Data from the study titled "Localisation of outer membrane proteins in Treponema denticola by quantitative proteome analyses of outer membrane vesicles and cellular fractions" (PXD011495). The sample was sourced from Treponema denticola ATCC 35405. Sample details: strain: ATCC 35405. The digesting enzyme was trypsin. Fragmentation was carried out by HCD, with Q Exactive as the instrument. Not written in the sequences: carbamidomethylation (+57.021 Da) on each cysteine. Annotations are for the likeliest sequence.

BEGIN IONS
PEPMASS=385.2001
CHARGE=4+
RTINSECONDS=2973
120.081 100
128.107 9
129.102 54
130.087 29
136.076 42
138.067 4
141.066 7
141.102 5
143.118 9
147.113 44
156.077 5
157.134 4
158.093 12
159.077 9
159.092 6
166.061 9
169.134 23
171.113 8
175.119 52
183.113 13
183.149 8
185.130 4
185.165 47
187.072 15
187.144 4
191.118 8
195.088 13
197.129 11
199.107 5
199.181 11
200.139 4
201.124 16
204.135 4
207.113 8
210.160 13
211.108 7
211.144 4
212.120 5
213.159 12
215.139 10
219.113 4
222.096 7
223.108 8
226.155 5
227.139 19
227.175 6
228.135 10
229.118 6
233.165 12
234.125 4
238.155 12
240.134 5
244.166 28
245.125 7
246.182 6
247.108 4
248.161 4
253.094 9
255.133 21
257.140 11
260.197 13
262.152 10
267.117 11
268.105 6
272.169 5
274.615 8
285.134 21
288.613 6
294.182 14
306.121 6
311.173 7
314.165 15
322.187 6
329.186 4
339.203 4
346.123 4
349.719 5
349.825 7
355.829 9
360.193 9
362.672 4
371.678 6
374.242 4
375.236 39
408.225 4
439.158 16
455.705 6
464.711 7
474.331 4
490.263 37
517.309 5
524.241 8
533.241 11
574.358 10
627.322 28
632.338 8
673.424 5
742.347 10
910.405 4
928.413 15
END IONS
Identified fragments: 175.119 = y1 +R, 262.152 = y2 +S, 375.236 = y3 +L, 490.263 = y4 +D, 627.322 = y5 +H, 314.165 = y5^2, 742.347 = y6 +N(deam), 371.678 = y6^2, 928.413 = y8 +GE, 464.711 = y8^2, 533.241 = y9^2 +H, 355.829 = y9^3, 213.159 = b2 +LV, 158.093 = y1-NH3, 245.125 = y2-NH3, 362.672 = y6-H2O^2, 910.405 = y8-H2O, 455.705 = y8-H2O^2, 185.165 = a2, 439.158 = int HGEN(deam), 120.081 = immonium F
Likeliest peptide: LVLFHGEN(deam)HDLSR
Estimated probability: 0.99
Molecular formula: C68H104N20O21
Theoretical neutral mass: 1536.7685 Da
Mass error: +1.8 ppm
Bonds covered: 9 of 12
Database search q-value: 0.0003
Organism: Treponema denticola
Order taken from the database: L1-V2, L3-F4, G6-E7